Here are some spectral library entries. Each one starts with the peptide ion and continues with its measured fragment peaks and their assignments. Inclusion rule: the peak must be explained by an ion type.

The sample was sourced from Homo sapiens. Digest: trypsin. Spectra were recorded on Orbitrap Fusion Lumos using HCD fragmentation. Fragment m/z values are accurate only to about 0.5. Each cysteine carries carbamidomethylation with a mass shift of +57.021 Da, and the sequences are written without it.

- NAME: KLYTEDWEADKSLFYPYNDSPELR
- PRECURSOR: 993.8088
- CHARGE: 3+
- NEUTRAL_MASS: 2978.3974
     Peak m/z    norm. int.    Annotation
=========================================
      1090.52           999            y9
      1091.57           641        y9 M+1
      1253.67           316           y10
       601.38           299            y5
      1254.65           204       y10 M+1
      1400.67           203           y11
      1401.73           149       y11 M+1
      1251.58           137           b10
       288.17           135            y2
      1252.63           135       b10 M+1
       716.30           134            y6
      1600.78           104           y13
       830.44            99            y7
       984.89            96     b16-H2O++
       750.48            94            b6
       602.26            94        y5 M+1
      1369.99            89         y22++
       545.99            86          y9++
       175.12            80            y1
      1136.63            78            b9
       514.32            75            y4
      1066.60            74     b17-H2O++
       405.26            72            b3
      1065.56            70            b8
       936.48            70            b7
       831.47            67        y7 M+1
      1514.79            61       y12 M+1
       627.34            56         y10++
      1601.84            54       y13 M+1
       242.12            52            b2
      1513.74            52           y12
       918.42            50        b7-H2O
       377.28            44            a3
       159.06            43        imm(W)
Confidence in the match: 99%